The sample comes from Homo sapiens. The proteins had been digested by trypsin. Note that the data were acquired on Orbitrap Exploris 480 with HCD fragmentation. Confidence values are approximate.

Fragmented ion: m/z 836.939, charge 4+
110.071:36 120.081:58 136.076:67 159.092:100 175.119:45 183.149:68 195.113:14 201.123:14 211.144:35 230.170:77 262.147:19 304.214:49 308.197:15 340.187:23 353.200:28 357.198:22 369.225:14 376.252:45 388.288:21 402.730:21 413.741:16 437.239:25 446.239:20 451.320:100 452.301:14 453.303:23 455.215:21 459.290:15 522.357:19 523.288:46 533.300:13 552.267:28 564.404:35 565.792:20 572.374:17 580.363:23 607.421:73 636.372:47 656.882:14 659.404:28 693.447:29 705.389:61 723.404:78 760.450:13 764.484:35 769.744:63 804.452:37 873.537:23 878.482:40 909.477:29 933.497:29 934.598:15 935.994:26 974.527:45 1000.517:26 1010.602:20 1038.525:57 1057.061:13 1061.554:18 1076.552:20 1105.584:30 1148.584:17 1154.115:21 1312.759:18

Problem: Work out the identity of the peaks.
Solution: {"y1 +R": 175.12, "y2 +K[TMTpro]": 607.42, "y2++": 304.21, "y5 +IVD": 934.60, "y8 +TNY": 1312.76, "y8++": 656.88, "y13++": 878.48, "y14++ +D": 935.99, "y15++ +E": 1000.52, "y16++ +L": 1057.06, "y17++ +P": 1105.58, "y18++ +P": 1154.12, "y18+++": 769.74, "b1 +[TMTpro]-A": 376.25, "b2 +M[Oxidation]": 523.29, "b3 +L": 636.37, "b4 +S": 723.40, "b5 +W": 909.48, "b6 +E": 1038.53, "y5-NH3++": 459.29, "b3-CH4SO": 572.37, "b4-CH4SO": 659.40, "b4-H2O": 705.39, "b6-CH4SO": 974.53, "internal PL-CO": 183.15, "internal PP": 195.11, "internal LS": 201.12, "internal PL": 211.14, "internal PPL": 308.20, "internal PLE": 340.19, "internal EPPL": 437.24, "internal PLED": 455.22, "internal PPLED": 552.27, "immonium Y": 136.08, "immonium W": 159.09}

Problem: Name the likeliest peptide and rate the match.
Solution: [TMTpro]-AM[Oxidation]LSWEPPLEDGGSEITNYIVDK[TMTpro]R [confident, 99%]

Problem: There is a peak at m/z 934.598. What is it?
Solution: m/z: 934.598 | Ion: y5 | Description: the last 5 residues (IVDKR), charge 1+

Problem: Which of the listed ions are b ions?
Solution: b1, b2, b3, b4, b5 and b6.

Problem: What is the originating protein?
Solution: Titin (TTN, Q8WZ42), residues 20332 to 20355.

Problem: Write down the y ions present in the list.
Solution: y1, y2, y5, y8, y13, y14, y15, y16, y17 and y18.